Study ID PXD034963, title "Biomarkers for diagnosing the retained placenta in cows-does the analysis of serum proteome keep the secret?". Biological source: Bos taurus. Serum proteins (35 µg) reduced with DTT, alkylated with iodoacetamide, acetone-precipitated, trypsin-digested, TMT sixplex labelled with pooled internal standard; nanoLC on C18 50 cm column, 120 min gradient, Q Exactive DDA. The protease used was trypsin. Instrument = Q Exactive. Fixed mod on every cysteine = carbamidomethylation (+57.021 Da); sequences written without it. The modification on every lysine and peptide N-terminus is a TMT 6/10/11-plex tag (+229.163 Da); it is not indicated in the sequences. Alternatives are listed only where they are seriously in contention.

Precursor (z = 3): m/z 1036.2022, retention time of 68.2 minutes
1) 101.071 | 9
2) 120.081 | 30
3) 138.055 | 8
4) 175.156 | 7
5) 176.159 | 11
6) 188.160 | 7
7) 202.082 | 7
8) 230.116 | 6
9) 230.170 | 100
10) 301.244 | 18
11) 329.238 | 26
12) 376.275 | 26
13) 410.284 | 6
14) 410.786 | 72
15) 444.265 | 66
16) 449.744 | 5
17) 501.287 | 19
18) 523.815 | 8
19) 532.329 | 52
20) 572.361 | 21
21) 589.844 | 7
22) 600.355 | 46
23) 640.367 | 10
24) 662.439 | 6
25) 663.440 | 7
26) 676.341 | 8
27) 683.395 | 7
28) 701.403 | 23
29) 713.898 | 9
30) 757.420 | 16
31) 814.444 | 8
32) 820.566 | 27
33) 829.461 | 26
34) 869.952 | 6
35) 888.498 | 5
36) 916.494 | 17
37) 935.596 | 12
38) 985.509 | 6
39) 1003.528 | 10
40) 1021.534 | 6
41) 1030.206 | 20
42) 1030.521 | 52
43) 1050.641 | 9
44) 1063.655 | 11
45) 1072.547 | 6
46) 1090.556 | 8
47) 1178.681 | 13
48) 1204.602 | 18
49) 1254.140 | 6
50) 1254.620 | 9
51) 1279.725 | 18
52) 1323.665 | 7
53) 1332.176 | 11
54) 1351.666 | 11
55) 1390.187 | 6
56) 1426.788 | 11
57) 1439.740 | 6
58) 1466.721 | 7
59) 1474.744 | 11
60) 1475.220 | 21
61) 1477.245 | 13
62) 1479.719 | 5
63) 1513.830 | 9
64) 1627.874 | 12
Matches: {"VDGVTQSSSNFQNSFTDQDSKK": "near certain"}
Mods: only the fixed ones
Theoretical neutral mass: 3105.5823 Da
Mass error: +0.8 ppm
Bond coverage: 20 of 21
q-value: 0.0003
Assignments:
- y1+, 376.275
- y3+, 820.566
- y3++, 410.786
- y4+, 935.596
- y5+, 1063.655
- y5++, 532.329
- y6+, 1178.681
- y6++, 589.844
- y7+, 1279.725
- y7++, 640.367
- y8+, 1426.788
- y8++, 713.898
- y9+, 1513.830
- y9++, 757.420
- y10+, 1627.874
- y10++, 814.444
- y20++, 1332.176
- b1+, 329.238
- b2+, 444.265
- b3+, 501.287
- b4+, 600.355
- b5+, 701.403
- b6+, 829.461
- b7+, 916.494
- b8+, 1003.528
- b9+, 1090.556
- b10+, 1204.602
- b11+, 1351.666
- b12+, 1479.719
- y5-NH3++, 523.815
- y11-NH3++, 869.952
- y20-NH3++, 1323.665
- b5-H2O+, 683.395
- b8-H2O+, 985.509
- b9-H2O+, 1072.547
- a1+, 301.244
- a4+, 572.361
- a7+, 888.498
- precursor-H2O+++, 1030.206
- precursor-NH3+++, 1030.521
- internal-SN, 202.082
- internal-TQ, 230.116
- imm Q, 101.071
- imm F, 120.081
- tag ion, 230.170